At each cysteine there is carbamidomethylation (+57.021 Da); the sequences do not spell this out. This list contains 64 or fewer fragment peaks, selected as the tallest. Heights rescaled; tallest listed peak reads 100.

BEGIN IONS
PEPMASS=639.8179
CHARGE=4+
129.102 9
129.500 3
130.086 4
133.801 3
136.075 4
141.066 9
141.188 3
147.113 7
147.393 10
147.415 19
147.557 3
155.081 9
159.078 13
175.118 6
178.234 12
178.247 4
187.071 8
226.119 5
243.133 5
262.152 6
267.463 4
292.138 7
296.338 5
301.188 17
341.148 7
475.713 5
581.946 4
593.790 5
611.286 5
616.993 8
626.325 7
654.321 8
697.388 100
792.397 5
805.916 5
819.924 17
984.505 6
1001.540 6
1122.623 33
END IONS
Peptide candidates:
1. GEPGADGM[Oxidation]QGKPGHVGPTGLPGLEGPK 0.60
Neutral mass: 2555.242 Da
Explained peaks: y1-18 = 129.10; y1-17 = 130.09; y1 = 147.11; int PG = 155.08; a2 = 159.08; b2 = 187.07; int PGA = 226.12; int LE = 243.13; y3 = 301.19; b4 = 341.15; y7 = 697.39; y12 = 1122.62

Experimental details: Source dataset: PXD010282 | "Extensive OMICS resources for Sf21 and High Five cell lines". The study's record names Spodoptera frugiperda and Trichoplusia ni. The sample: strain: High Five; material: cells; extract: tryptic peptides, high pH reversed-phase prefractionated; method: MaxQuant Andromeda peak list, HCD FTMS. The proteins were cleaved with trypsin. The peak lists were processed by MaxQuant, which moves fragments of known charge to their 1+ m/z.